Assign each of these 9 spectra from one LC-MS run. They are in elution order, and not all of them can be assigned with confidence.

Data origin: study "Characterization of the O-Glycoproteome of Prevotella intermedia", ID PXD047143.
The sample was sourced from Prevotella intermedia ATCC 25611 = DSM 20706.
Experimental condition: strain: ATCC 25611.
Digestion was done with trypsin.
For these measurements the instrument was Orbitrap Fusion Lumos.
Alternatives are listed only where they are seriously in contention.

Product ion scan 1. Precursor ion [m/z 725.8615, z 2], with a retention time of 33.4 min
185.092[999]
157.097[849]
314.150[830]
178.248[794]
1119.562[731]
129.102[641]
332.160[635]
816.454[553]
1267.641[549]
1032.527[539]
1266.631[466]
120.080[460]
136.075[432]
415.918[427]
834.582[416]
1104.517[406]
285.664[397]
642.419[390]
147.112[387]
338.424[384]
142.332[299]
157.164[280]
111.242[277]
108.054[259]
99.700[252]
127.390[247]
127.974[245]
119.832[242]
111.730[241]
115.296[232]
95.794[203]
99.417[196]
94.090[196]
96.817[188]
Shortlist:
1. SPFSSEGINQGLSK, probable
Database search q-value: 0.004 | Peptide ends: one end was not made by the enzyme | Stretches of unproven order: S1-P2, S5-E6, G7-S13
Ion assignments: 120.080 -> F immonium, 129.102 -> y1-H2O+, 147.112 -> y1+, 157.097 -> a2+, 185.092 -> b2+, 314.150 -> b3-H2O+, 332.160 -> b3+, 816.454 -> y8+, 1032.527 -> y10+, 1119.562 -> y11+, 1266.631 -> y12+, 1267.641 -> y12+ M+1

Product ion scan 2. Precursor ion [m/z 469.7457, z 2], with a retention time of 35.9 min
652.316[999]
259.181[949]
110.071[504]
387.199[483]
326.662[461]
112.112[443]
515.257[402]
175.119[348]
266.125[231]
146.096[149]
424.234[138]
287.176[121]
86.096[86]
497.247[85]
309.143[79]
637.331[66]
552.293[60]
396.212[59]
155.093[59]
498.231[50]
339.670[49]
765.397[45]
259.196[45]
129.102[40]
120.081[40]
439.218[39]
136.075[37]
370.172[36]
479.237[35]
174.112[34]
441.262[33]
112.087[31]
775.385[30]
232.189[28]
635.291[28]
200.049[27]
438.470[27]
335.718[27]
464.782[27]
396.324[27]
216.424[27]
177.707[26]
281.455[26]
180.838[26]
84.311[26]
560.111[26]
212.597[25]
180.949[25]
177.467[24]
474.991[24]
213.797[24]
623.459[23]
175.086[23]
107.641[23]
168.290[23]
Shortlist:
1. (+26)-FLHQPDR, favoured
Ion assignments: 86.096 -> L/I immonium, 110.071 -> H immonium, 112.087 -> R-NH3 immonium, 120.081 -> F immonium, 146.096 -> a1+, 175.119 -> y1+, 259.181 -> a2+, 266.125 -> internal-HQ, 287.176 -> b2+, 326.662 -> y5++, 370.172 -> y3-NH3+, 387.199 -> y3+, 424.234 -> b3+, 497.247 -> y4-H2O+, 498.231 -> y4-NH3+, 515.257 -> y4+, 552.293 -> b4+, 635.291 -> y5-NH3+, 652.316 -> y5+, 765.397 -> y6+

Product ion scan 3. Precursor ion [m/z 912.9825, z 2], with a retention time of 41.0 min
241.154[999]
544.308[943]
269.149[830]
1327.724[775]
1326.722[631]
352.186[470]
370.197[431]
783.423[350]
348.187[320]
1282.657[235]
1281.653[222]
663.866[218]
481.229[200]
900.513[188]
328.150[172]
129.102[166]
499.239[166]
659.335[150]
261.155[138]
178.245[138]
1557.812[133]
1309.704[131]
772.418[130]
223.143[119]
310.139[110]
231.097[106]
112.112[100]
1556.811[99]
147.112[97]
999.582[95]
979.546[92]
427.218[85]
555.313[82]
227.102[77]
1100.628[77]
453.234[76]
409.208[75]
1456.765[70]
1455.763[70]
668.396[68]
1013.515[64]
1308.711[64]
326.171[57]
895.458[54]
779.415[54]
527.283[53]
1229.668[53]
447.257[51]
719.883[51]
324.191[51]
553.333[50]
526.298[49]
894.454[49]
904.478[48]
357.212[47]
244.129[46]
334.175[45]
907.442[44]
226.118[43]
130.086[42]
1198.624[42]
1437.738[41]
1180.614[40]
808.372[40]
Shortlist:
1. (+26)-ELTEPETVKLDPVSNK, probable
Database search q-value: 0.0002 | Stretches of unproven order: E1-L2
Ion assignments: 129.102 -> y1-H2O+, 130.086 -> y1-NH3+, 147.112 -> y1+, 227.102 -> internal-EP, 231.097 -> internal-TE, 241.154 -> a2+, 244.129 -> y2-NH3+, 261.155 -> y2+, 269.149 -> b2+, 310.139 -> internal-TEP-H2O, 326.171 -> internal-LDP, 328.150 -> internal-TEP, 348.187 -> y3+, 352.186 -> b3-H2O+, 357.212 -> internal-KLD, 370.197 -> b3+, 427.218 -> internal-PETV, 447.257 -> y4+, 481.229 -> b4-H2O+, 499.239 -> b4+, 526.298 -> y5-H2O+, 544.308 -> y5+, 555.313 -> internal-PETVK, 659.335 -> y6+, 663.866 -> y12++, 668.396 -> internal-PETVKL, 772.418 -> y7+, 808.372 -> b7-H2O+, 900.513 -> y8+, 907.442 -> b8-H2O+, 999.582 -> y9+, 1100.628 -> y10+, 1229.668 -> y11+, 1281.653 -> b11+, 1282.657 -> b11+ M+1, 1308.711 -> y12-H2O+, 1309.704 -> y12-NH3+, 1326.722 -> y12+, 1327.724 -> y12+ M+1, 1455.763 -> y13+, 1456.765 -> y13+ M+1, 1556.811 -> y14+, 1557.812 -> y14+ M+1

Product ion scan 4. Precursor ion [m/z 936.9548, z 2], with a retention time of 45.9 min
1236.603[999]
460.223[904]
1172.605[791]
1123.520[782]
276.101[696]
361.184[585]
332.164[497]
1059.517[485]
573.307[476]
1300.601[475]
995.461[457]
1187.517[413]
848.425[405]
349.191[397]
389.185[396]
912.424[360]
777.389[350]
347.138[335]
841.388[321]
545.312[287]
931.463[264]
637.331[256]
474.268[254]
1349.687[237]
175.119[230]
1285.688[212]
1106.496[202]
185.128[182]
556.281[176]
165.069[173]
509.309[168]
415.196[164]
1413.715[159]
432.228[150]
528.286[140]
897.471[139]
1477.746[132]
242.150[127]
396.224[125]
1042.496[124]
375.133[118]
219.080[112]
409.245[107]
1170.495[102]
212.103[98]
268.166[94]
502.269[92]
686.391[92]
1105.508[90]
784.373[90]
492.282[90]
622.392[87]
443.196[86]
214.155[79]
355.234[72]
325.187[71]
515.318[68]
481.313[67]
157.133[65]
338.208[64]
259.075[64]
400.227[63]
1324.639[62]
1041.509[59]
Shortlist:
1. LAM(ox)QIIQM(diox)AGMYLGER, uncertain
2. LAM(ox)QIIQMAGM(diox)YLGER, outside chance
Too few site-determining ions to place the modification firmly.
Ion assignments (top candidate): 157.133 -> a2+, 175.119 -> y1+, 185.128 -> b2+, 268.166 -> b3-CH4SO+, 332.164 -> b3+, 347.138 -> internal-AM(ox)Q, 355.234 -> internal-QII, 361.184 -> y3+, 389.185 -> internal-M(ox)QI, 396.224 -> b4-CH4SO+, 432.228 -> a4+, 443.196 -> b4-NH3+, 460.223 -> b4+, 474.268 -> y4+, 502.269 -> internal-M(ox)QII, 509.309 -> b5-CH4SO+, 545.312 -> a5+, 556.281 -> b5-NH3+, 573.307 -> b5+, 622.392 -> b6-CH4SO+, 637.331 -> y5+, 686.391 -> b6+, 1170.495 -> y10-NH3+, 1187.517 -> y10+, 1300.601 -> y11+

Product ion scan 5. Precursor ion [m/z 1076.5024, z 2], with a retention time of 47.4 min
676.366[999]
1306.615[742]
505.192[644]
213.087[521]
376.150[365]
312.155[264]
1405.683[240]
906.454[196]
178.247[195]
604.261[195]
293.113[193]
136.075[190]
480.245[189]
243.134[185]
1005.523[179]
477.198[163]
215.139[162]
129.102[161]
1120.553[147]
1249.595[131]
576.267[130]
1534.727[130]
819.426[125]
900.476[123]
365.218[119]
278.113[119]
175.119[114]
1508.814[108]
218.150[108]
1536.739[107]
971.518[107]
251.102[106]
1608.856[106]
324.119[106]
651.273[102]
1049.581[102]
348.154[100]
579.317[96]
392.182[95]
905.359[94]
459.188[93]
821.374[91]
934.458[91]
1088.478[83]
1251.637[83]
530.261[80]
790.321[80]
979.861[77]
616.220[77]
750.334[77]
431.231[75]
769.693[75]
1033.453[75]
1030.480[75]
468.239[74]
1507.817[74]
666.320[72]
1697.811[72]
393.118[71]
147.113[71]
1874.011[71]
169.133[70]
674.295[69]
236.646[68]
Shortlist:
1. IEPDYEVGEDVSE(me)PVDFAK, probable
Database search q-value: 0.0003 | Stretches of unproven order: I1-E2, P3-Y5
Ion assignments: 129.102 -> y1-H2O+, 136.075 -> Y immonium, 147.113 -> y1+, 213.087 -> internal-PD, 215.139 -> a2+, 218.150 -> y2+, 243.134 -> b2+, 293.113 -> internal-YE, 312.155 -> internal-PVD, 365.218 -> y3+, 376.150 -> internal-PDY, 392.182 -> internal-YEV, 480.245 -> y4+, 505.192 -> internal-EPDY, 530.261 -> internal-PVDFA, 579.317 -> y5+, 604.261 -> internal-PDYEV, 676.366 -> y6+, 819.426 -> y7+, 906.454 -> y8+, 1005.523 -> y9+, 1120.553 -> y10+, 1249.595 -> y11+, 1306.615 -> y12+, 1405.683 -> y13+, 1534.727 -> y14+

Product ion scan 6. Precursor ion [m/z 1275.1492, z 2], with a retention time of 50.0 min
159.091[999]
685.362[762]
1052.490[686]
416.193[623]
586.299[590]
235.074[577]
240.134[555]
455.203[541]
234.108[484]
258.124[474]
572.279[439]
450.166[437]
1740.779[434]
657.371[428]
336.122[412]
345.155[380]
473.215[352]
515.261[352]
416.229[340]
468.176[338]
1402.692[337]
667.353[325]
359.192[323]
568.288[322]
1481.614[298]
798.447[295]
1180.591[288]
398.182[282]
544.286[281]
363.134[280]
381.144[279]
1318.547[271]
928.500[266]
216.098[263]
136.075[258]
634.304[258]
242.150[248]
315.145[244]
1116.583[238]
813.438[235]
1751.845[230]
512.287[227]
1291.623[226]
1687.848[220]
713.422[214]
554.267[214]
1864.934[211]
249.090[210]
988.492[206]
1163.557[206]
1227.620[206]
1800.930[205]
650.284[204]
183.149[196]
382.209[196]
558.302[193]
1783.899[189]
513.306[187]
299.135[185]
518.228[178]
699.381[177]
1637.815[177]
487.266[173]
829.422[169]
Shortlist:
1. VSAWAGIINSELQKPTSVSLSM(ox)TN, probable
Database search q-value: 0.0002 | Peptide ends: one end was not made by the enzyme | Stretches of unproven order: V1-A5, S10-Q13, P15-L20, T23-N24
Ion assignments: 159.091 -> W immonium, 216.098 -> y2-H2O+, 234.108 -> y2+, 235.074 -> internal-SM(ox), 240.134 -> b3-H2O+, 242.150 -> internal-LQ, 249.090 -> internal-M(ox)T, 258.124 -> internal-AW, 315.145 -> internal-WAG, 336.122 -> internal-SM(ox)T, 345.155 -> internal-SAW, 363.134 -> y3-H2O+, 381.144 -> y3+, 416.193 -> internal-SAWA, 450.166 -> y4-H2O+, 468.176 -> y4+, 487.266 -> a5+, 515.261 -> b5+, 544.286 -> a6+, 554.267 -> b6-H2O+, 572.279 -> b6+, 650.284 -> y6-H2O+, 657.371 -> a7+, 667.353 -> b7-H2O+, 685.362 -> b7+, 798.447 -> b8+, 988.492 -> y10-CH4SO+, 1052.490 -> y10+, 1116.583 -> y11-CH4SO+, 1163.557 -> y11-NH3+, 1180.591 -> y11+, 1291.623 -> y12-NH3+, 1637.815 -> y15+, 1687.848 -> y16-CH4SO+, 1751.845 -> y16+, 1800.930 -> y17-CH4SO+, 1864.934 -> y17+

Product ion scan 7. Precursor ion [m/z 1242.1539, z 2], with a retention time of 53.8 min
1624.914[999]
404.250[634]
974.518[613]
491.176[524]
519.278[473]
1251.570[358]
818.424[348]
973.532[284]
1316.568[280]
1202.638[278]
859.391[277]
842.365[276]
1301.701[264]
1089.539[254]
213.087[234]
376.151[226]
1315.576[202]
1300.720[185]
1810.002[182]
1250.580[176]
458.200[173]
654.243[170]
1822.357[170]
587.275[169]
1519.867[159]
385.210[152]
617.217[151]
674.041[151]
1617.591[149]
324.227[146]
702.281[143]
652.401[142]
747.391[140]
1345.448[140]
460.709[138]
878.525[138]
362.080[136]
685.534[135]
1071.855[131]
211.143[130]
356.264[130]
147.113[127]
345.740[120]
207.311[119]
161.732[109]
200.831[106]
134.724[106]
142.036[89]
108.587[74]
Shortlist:
1. GGSSLNASNAPLIVIDGVALDN(deam)TGVK, probable
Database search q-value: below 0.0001 | Stretches of unproven order: G1-A7, N9-A10, P11-I13, G17-V18, L20-D21, T23-V25
Ion assignments: 147.113 -> y1+, 211.143 -> internal-PL, 324.227 -> internal-PLI, 385.210 -> internal-VIDG, 404.250 -> y4+, 519.278 -> y5+, 587.275 -> b7+, 747.391 -> y7+, 818.424 -> y8+, 842.365 -> b10-NH3+, 859.391 -> b10+, 974.518 -> y10+, 1089.539 -> y11+, 1202.638 -> y12+, 1301.701 -> y13+, 1624.914 -> y16+, 1810.002 -> y18+

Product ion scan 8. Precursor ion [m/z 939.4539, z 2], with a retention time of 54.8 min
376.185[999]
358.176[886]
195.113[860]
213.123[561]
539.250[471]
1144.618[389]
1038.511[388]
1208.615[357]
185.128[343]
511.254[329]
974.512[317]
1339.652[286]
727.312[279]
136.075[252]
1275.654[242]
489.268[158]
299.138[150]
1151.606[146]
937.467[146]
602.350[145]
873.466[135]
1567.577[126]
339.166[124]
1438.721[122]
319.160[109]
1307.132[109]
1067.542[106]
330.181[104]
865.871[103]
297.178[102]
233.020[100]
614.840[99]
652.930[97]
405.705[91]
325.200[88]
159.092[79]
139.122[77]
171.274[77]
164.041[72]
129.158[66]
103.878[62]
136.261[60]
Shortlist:
1. (+26)-VSYYMGLTSTM(ox)LLGGDK, probable
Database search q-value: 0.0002 | Stretches of unproven order: V1-S2, S9-M11, L13-G14, G15-K17
Ion assignments: 136.075 -> Y immonium, 185.128 -> a2+, 195.113 -> b2-H2O+, 213.123 -> b2+, 319.160 -> y3+, 358.176 -> b3-H2O+, 376.185 -> b3+, 489.268 -> y5+, 511.254 -> a4+, 539.250 -> b4+, 602.350 -> y6+, 727.312 -> b6+, 873.466 -> y9-CH4SO+, 937.467 -> y9+, 974.512 -> y10-CH4SO+, 1038.511 -> y10+, 1144.618 -> y12-CH4SO+, 1151.606 -> y11+, 1208.615 -> y12+, 1275.654 -> y13-CH4SO+, 1339.652 -> y13+, 1438.721 -> y14-CH4SO+

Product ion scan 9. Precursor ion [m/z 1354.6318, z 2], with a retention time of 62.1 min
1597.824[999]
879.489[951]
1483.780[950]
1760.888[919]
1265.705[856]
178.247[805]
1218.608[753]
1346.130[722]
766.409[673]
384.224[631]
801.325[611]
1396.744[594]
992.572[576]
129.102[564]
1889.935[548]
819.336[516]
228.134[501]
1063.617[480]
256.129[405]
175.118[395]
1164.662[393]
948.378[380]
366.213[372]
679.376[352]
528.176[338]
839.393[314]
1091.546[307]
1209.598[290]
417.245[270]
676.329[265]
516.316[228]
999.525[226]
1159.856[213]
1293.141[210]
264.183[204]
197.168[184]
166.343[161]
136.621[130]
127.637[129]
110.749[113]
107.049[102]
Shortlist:
1. C(pyrocam)EPGTKYEYNSMTTAILSYVLER, favoured
Ion assignments: 175.118 -> y1+, 256.129 -> internal-PGT, 384.224 -> internal-PGTK, 417.245 -> y3+, 516.316 -> y4+, 528.176 -> b5+, 676.329 -> internal-PGTKYE, 679.376 -> y5+, 766.409 -> y6+, 801.325 -> b7-H2O+, 819.336 -> b7+, 879.489 -> y7+, 948.378 -> b8+, 992.572 -> y8+, 1063.617 -> y9+, 1164.662 -> y10+, 1209.598 -> y21-H2O++, 1218.608 -> y21++, 1265.705 -> y11+, 1346.130 -> precursor-NH3++, 1396.744 -> y12+, 1483.780 -> y13+, 1597.824 -> y14+, 1760.888 -> y15+, 1889.935 -> y16+